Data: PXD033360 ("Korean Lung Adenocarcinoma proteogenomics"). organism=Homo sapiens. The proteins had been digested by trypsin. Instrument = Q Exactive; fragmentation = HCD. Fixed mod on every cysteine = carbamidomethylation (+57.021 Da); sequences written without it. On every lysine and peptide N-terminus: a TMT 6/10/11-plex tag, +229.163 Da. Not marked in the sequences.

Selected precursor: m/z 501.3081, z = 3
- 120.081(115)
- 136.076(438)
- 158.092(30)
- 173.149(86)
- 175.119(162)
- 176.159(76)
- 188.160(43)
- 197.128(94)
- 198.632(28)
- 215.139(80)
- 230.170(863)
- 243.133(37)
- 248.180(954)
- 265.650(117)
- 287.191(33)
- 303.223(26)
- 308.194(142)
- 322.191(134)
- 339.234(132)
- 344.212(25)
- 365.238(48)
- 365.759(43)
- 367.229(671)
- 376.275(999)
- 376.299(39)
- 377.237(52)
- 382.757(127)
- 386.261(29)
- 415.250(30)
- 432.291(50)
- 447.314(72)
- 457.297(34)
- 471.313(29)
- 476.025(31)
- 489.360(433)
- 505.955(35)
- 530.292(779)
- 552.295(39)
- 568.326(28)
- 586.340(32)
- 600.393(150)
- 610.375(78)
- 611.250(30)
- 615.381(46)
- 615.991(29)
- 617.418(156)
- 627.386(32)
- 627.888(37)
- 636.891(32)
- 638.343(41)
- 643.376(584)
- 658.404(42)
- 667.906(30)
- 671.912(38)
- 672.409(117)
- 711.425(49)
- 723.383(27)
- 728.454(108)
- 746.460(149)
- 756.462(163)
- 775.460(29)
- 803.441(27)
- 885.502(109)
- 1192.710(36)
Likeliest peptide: HYLLEQIK (almost certain)
Modified residues: only the fixed ones
Molecular formula: C65[13C]8H118N14[15N]2O17
Calculated mass: 1500.9070 Da
Precursor mass error: -3.0 ppm
Explained intensity: 66%
Observed mass: 1500.902 Da
Cleavage: one end was not made by the enzyme
Residues whose order the peaks leave open: none
Peak identities:
Imm-Y	136.076
int(LE-28)	215.139
intact tag	230.170
int(LE)	243.133
b2^2	265.650
b3^2	322.191
a1	339.234
b1	367.229
y1	376.275
y2	489.360
b2	530.292
y3-17	600.393
a3	615.381
y3	617.418
b3	643.376
y4-18	728.454
y4	746.460
b4	756.462
b5	885.502